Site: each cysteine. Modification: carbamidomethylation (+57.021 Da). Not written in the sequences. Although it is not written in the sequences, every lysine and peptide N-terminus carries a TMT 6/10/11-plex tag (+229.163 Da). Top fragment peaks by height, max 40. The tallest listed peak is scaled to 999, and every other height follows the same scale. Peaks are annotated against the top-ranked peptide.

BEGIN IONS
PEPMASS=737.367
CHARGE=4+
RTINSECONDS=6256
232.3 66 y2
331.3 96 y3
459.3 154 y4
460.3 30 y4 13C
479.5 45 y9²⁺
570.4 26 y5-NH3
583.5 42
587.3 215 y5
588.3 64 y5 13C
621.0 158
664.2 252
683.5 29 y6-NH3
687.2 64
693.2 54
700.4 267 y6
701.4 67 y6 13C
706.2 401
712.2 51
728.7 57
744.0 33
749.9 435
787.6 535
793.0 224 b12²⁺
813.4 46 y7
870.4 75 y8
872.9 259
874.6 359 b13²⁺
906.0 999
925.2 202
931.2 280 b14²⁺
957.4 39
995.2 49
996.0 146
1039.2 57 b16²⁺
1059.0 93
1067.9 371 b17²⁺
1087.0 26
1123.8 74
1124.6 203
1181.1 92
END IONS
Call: VVNDDCTHEADVYIESGIIQQVGR (very strong, 99%)
Modified residues: only the fixed ones | Calculated mass: 2945.4392 Da | Bond coverage: 11 of 23 | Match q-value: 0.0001 | Source protein: Dihydropyrimidinase-related protein 5 (Dpysl5, Q9EQF6) | Neutral mass: 2945.439 Da | Residues the ladder does not order: V1-V12, G23-R24

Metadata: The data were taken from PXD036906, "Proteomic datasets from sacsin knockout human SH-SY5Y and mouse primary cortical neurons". The origin of the sample is Mus musculus. Proteins were subjected to digestion with trypsin. Fragmentation: CID. The fragment scans are low resolution (about ±0.5 m/z).